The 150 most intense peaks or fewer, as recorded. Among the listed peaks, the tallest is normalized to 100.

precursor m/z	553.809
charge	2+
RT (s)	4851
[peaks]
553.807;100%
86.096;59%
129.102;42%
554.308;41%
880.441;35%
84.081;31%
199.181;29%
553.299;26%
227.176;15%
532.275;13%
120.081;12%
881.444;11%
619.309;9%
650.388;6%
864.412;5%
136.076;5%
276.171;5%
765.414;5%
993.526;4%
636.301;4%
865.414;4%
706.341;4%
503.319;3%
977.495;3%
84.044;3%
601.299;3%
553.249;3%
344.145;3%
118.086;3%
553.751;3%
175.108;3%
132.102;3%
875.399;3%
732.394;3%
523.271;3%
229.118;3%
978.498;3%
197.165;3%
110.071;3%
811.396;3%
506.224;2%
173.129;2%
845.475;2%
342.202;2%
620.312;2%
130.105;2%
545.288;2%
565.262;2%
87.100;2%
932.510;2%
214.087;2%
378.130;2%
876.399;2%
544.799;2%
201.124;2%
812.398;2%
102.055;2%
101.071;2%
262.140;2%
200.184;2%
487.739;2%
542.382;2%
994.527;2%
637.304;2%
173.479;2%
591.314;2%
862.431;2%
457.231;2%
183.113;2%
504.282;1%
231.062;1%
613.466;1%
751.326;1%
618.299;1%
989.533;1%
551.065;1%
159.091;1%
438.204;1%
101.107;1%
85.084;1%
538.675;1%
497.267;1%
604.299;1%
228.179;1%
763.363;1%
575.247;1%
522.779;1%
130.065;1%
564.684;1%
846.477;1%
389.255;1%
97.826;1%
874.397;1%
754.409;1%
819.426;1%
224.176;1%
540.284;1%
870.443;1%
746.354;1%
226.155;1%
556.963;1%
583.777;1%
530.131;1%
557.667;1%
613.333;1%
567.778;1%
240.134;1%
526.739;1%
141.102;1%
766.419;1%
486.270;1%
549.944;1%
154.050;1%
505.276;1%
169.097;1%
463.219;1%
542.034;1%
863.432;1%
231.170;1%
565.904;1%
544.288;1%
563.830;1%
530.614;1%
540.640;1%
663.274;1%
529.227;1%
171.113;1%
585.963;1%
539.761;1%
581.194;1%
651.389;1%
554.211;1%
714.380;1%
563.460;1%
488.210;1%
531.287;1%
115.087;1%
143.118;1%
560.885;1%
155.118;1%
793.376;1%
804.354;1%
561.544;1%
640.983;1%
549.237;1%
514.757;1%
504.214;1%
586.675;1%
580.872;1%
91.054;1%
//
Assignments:
m/z 118.086: y1 +V
m/z 175.108: y2 +G
m/z 262.140: y3 +S
m/z 503.319: y5 +KI
m/z 650.388: y6 +F
m/z 765.414: y7 +D
m/z 880.441: y8 +D
m/z 993.526: y9 +L
m/z 497.267: y9²⁺
m/z 227.176: b2 +LL
m/z 342.202: b3 +D
m/z 457.231: b4 +D
m/z 604.299: b5 +F
m/z 732.394: b6 +K
m/z 845.475: b7 +I
m/z 932.510: b8 +S
m/z 989.533: b9 +G
m/z 862.431: y8-H2O
m/z 714.380: b6-H2O
m/z 199.181: a2
m/z 544.799: prec-H2O²⁺
m/z 553.807: prec²⁺
m/z 173.129: int. IS-CO
m/z 183.113: int. IS-H2O
m/z 201.124: int. IS
m/z 229.118: int. LD
m/z 231.062: int. DD
m/z 276.171: int. FK
m/z 344.145: int. LDD
m/z 378.130: int. DDF
m/z 389.255: int. FKI
m/z 504.282: int. DFKI
m/z 506.224: int. DDFK
m/z 84.081: Imm-K-NH3
m/z 86.096: Imm-L/I
m/z 101.107: Imm-K
m/z 120.081: Imm-F
m/z 85.084: Imm-K-NH3+i
m/z 87.100: Imm-L/I+i
m/z 200.184: a2+i
m/z 228.179: b2+i
m/z 554.308: prec²⁺+i
m/z 651.389: y6+i
m/z 766.419: y7+i
m/z 846.477: b7+i
m/z 863.432: y8-H2O+i
m/z 881.444: y8+i
m/z 994.527: y9+i
Sequence: LLDDFKISGV
Probability: 99%
Modified residues: none | Molecular formula: C51H83N11O16 | Share of listed intensity explained: 63% | Cleavages seen: 9 of 9 | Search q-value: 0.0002 | Protein: SRSF protein kinase 1 (SRPK1, Q96SB4) | Species: Homo sapiens | Precursor neutral mass: 1105.603 Da | Order not fixed by the main ion series: none

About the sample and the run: The specimen is from Homo sapiens. Experimental condition: run type: fraction series; strain: SK-N-MC expressing HLA-A*02:01; material: cells; health: Ewing sarcoma; treatment: interferon gamma; dose: 100 IU/mL; time: 24 h; extract: HLA class I peptides (bb7.2 immunoprecipitation); fraction: 6. Prep note: protease digestion skipped. Spectra were acquired by HCD fragmentation; the instrument was Orbitrap Fusion.